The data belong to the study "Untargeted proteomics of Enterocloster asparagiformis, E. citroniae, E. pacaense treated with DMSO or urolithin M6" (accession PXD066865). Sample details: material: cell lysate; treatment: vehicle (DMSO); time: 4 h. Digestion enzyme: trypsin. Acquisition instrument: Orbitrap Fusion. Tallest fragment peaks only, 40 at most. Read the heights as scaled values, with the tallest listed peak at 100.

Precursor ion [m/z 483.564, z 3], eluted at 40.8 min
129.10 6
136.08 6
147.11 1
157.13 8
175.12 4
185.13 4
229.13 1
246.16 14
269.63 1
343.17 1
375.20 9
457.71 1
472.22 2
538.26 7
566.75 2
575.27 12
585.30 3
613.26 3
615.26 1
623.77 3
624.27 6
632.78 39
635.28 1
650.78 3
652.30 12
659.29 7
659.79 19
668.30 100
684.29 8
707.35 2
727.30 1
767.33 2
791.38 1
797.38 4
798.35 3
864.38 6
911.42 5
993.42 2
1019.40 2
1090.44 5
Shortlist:
1. IADREPDNYEAR (confidence 99%)
Chemical formula: C60H93N19O23
Theoretical neutral mass: 1447.6692 Da
Explained intensity: 88%
Protein match: Alcohol dehydrogenase YqhD (Iron-dependent ADH family) (ABID13_003162, A0AA41K5U5)
Protein positions: 232-243
Taxon: Enterocloster citroniae
Measured neutral mass: 1447.670 Da
Order not shown by the fragments: none
Annotated peaks:
- immonium Y, 136.08
- a2, 157.13
- y1, 175.12
- b2, 185.13
- y2-NH3, 229.13
- y2, 246.16
- y4(2+), 269.63
- int(ADR), 343.17
- y3, 375.20
- int(ADRE), 472.22
- y4, 538.26
- y9-NH3(2+), 566.75
- y9(2+), 575.27
- b5, 585.30
- y10-H2O(2+), 623.77
- y10-NH3(2+), 624.27
- y10(2+), 632.78
- y5-NH3, 635.28
- y5, 652.30
- y11-H2O(2+), 659.29
- y11-NH3(2+), 659.79
- y11(2+), 668.30
- y6, 767.33
- b7, 797.38
- y7, 864.38
- b8, 911.42
- y8, 993.42